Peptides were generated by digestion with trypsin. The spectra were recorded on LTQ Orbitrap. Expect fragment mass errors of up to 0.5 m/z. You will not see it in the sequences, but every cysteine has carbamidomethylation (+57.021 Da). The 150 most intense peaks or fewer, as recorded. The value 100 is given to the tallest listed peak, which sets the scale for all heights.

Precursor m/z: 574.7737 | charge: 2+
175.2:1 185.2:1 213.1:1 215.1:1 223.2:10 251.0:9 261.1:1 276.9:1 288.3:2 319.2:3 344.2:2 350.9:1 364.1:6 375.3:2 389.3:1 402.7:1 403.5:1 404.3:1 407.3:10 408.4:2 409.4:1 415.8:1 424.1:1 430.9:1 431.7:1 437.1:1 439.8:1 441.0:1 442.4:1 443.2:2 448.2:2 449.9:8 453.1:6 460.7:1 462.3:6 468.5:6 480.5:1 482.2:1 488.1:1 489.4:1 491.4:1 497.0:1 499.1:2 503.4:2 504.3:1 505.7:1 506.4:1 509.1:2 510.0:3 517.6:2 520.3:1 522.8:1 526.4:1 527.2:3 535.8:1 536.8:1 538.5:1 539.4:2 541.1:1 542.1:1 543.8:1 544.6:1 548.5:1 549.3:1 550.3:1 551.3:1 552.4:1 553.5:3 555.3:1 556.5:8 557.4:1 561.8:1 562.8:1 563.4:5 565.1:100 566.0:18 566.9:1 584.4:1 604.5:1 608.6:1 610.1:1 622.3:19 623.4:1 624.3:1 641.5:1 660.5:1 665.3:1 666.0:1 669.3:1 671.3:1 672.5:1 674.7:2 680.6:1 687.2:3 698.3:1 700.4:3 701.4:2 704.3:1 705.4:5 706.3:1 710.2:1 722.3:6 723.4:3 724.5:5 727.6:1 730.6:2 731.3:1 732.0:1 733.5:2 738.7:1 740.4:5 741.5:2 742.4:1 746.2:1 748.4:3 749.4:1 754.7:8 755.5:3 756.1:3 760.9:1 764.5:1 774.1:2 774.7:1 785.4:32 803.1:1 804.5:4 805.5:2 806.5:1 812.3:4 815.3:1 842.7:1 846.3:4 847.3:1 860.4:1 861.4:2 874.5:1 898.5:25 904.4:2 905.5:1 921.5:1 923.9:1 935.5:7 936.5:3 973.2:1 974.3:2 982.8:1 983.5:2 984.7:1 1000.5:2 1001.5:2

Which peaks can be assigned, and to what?
y3 375.3 | y4 462.3 | y5 622.3 | y6 785.4 | y7 898.5 | y7(2+) 449.9 | b2 251.0 | b3 364.1 | b4 527.2 | b5 687.2 | a2 223.2 | y5 iso1 623.4

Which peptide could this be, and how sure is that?
1. SYLYCSSLR [0.99]